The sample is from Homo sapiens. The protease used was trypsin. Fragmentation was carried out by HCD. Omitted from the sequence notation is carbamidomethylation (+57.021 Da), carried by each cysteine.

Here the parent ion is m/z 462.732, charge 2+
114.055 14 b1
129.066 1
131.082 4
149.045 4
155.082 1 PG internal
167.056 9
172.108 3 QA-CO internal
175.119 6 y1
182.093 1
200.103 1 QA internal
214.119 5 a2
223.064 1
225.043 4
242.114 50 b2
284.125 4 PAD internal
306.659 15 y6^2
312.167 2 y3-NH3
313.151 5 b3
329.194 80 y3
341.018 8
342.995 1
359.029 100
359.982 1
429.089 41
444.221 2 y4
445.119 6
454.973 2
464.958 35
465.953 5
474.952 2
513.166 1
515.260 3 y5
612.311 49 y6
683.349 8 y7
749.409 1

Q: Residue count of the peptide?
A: 9 residues long.

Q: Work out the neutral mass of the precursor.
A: 923.449 Da, calculated as (m/z − 1.00728) × 2.

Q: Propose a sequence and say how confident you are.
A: [+42.0106]-AQAPADPGR, probability 99%

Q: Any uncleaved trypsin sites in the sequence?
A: None were missed.

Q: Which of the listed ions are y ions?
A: y1, y3, y4, y5, y6 and y7.

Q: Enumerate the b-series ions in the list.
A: b1, b2 and b3.